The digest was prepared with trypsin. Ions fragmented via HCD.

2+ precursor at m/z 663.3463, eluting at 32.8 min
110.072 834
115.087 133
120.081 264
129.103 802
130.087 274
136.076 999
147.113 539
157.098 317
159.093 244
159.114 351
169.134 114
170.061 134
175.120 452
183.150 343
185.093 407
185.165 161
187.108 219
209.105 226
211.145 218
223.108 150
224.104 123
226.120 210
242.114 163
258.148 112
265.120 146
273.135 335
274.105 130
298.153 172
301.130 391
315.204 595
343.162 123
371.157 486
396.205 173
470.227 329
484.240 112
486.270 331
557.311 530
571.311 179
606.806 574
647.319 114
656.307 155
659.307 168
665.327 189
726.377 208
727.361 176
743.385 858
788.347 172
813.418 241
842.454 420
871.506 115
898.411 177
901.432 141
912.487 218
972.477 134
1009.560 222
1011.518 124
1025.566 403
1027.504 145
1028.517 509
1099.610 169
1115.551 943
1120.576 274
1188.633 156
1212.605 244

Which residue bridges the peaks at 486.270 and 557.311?
Here the gap is 71.041, a match for alanine (A) with its residue mass of 71.037.

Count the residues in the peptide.
Length: 13 residues.

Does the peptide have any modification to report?
No, nothing to report.

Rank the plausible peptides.
IPSGEVWAGNPAK 0.99

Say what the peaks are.
- 147.113: y1
- 315.204: y3
- 486.270: y5
- 557.311: y6
- 743.385: y7
- 842.454: y8
- 1028.517: y10
- 1115.551: y11
- 1212.605: y12
- 606.806: y12++
- 211.145: b2
- 484.240: b5
- 129.103: y1-H2O
- 130.087: y1-NH3
- 183.150: a2
- 224.104: internal-PSG-H2O
- 242.114: internal-PSG
- 274.105: internal-SGE
- 371.157: internal-PSGE
- 470.227: internal-PSGEV
- 656.307: internal-PSGEVW
- 159.093: Imm-W